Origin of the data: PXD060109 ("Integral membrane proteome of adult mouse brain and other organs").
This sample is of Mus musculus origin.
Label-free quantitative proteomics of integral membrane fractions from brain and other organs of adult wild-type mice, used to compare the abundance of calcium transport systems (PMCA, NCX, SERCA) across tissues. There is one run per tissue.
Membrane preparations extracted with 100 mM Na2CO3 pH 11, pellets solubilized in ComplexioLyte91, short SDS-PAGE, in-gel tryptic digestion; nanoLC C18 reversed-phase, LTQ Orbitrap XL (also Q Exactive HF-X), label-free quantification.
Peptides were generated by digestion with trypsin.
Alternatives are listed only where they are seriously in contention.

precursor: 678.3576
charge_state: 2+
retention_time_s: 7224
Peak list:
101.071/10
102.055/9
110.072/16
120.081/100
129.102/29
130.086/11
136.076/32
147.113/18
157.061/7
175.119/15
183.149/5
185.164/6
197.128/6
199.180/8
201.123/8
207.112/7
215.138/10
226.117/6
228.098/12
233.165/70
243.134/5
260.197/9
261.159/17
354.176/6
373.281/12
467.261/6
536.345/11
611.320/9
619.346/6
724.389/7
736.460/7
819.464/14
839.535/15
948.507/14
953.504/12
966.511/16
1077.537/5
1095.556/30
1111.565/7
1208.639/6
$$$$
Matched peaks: [(102.055, "immonium E"), (120.081, "immonium F"), (129.102, "y1-H2O"), (130.086, "y1-NH3"), (136.076, "immonium Y"), (147.113, "y1"), (201.123, "int SL"), (215.138, "int LE-CO"), (233.165, "a2"), (243.134, "int LE"), (260.197, "y2"), (261.159, "b2"), (373.281, "y3"), (536.345, "y4"), (736.460, "y6"), (948.507, "y8-H2O"), (966.511, "y8"), (1077.537, "y9-H2O"), (1095.556, "y9"), (1208.639, "y10")]
Peptide: FLEDDSLYLLK - very strong
Formula: C64H98N12O20
Matched intensity: 70%
Neutral mass: 1354.701 Da